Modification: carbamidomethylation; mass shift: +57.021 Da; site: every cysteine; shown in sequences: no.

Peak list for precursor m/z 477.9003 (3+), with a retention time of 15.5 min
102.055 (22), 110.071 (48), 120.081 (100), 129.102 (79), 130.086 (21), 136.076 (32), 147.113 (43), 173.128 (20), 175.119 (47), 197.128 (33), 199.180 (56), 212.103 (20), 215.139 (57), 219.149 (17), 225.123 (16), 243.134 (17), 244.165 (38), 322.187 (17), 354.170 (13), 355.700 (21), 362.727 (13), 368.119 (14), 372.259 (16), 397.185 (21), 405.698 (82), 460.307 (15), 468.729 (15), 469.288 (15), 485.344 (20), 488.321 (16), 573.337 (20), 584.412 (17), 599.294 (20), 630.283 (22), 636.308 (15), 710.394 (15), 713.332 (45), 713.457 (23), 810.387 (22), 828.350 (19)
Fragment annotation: 147.113 (y1 +K); 630.283 (y6); 129.102 (y1-H2O); 130.086 (y1-NH3); 199.180 (a2); 102.055 (imm E); 110.071 (imm H); 120.081 (imm F)
First choice: LIENAGGFSSDGHK
Match probability: 0.60
Close rivals: other (0.40)
Precursor neutral mass: 1430.679 Da

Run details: The sample derives from Arabidopsis thaliana. Recorded for this sample: material: anthers; time: flower stage 12-15; genotype: QQS overexpression (35S:QQS-Flag); extract: anti-FLAG immunoprecipitation. The digest was prepared with trypsin. Instrument: LTQ, HCD.